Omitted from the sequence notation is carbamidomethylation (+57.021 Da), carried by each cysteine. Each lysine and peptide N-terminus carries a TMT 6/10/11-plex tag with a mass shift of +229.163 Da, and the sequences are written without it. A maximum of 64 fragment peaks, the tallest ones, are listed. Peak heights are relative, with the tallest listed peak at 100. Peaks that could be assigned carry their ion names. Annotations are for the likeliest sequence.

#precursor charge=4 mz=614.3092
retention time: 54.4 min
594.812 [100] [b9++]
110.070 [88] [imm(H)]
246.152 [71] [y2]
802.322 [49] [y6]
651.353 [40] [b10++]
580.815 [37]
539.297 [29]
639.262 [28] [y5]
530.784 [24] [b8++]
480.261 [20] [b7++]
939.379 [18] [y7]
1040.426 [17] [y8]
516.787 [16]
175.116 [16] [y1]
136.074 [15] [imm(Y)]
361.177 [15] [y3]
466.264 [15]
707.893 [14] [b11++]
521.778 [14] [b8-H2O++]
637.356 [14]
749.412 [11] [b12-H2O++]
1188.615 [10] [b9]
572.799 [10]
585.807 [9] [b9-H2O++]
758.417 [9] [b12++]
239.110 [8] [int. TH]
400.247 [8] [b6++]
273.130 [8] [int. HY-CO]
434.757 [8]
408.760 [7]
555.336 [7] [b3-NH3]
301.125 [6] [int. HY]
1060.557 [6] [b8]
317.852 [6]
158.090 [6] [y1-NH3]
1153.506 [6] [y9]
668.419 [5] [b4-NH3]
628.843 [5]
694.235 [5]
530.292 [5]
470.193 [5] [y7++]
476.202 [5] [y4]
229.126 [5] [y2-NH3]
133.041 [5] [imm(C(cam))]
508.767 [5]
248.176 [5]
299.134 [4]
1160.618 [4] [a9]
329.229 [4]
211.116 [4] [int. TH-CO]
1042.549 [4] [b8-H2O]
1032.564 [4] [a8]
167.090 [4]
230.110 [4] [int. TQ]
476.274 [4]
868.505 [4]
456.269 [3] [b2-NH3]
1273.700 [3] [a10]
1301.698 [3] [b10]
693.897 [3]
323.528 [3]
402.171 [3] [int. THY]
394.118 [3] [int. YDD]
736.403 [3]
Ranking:
  RSVIGGCTQLLTHYYDDAR	near certain
Formula: C103[13C]4H169N30[15N]O33S | Error: -10.1 ppm | Matched intensity: 78% | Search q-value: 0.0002 | Protein's organism: Mus musculus

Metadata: The sample was taken from Mus musculus. The sample: run type: fraction series; material: striatum; mixed conditions: vehicle + L-dopa and sitagliptin + L-dopa; fraction: fraction 05. For digestion, trypsin was used. The instrument in this experiment was Orbitrap Exploris 240; ions were fragmented by HCD.